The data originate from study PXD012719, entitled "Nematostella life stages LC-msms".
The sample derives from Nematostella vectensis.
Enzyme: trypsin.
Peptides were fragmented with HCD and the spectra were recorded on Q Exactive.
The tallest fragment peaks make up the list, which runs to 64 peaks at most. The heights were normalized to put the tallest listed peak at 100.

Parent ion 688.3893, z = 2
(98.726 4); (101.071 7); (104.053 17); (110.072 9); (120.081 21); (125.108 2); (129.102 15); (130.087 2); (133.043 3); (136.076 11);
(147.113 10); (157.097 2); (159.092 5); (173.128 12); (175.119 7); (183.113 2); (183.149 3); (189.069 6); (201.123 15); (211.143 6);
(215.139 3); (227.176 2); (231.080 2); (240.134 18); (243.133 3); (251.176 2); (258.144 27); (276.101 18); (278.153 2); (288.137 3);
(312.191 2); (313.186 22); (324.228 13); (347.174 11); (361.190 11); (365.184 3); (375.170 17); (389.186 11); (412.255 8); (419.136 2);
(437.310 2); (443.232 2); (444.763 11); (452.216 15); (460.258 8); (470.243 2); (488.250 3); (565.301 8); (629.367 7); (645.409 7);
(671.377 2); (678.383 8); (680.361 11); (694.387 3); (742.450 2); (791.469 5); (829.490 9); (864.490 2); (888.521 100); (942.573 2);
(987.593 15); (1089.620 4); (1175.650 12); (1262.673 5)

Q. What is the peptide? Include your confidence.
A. LSGMVPLLISSMK
Chance of being right: 99%

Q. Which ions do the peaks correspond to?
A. y1 at 147.11 | y2 at 278.15 | y3 at 365.18 | y4 at 452.22 | y5 at 565.30 | y6 at 678.38 | y7 at 791.47 | y8 at 888.52 | y8++ at 444.76 | y9 at 987.59 | y11 at 1175.65 | y12 at 1262.67 | b2 at 201.12 | b3 at 258.14 | b4 at 389.19 | b5 at 488.25 | y1-H2O at 129.10 | y1-NH3 at 130.09 | y3-H2O at 347.17 | b2-H2O at 183.11 | b3-H2O at 240.13 | b5-H2O at 470.24 | a2 at 173.13 | a4 at 361.19 | a5 at 460.26 | int PL-CO at 183.15 | int GM at 189.07 | int PL at 211.14 | int LL at 227.18 | int SGM at 276.10 | int GMV at 288.14 | int PLL at 324.23 | int SGMV at 375.17 | int PLLI at 437.31 | Imm-M at 104.05